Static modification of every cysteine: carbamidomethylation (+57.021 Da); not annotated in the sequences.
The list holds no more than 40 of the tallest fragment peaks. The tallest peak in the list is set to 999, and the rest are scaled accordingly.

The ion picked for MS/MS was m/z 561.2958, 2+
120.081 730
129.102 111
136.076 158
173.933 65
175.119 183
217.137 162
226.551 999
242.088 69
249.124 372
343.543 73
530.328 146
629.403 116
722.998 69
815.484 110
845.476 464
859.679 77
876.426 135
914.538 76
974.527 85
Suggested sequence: FESEVLELR
How sure: very high, 99%
Modifications: none | Chemical formula: C50H80N12O17 | Calculated mass: 1120.5764 Da | Error: +0.5 ppm | Cleavages seen: 5 of 8 | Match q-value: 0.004 | Measured neutral mass: 1120.577 Da | Order taken from the database: S3-E4, L6-L8
Labelled peaks: 120.081 = imm. F, 175.119 = y1, 249.124 = a2, 530.328 = y4, 629.403 = y5, 845.476 = y7, 974.527 = y8

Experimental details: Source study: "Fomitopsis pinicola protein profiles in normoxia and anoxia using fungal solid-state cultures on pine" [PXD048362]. In terms of species, the sample is from Fomitopsis pinicola. Proteins were cut into peptides with trypsin. MS/MS acquired on Orbitrap Exploris 480.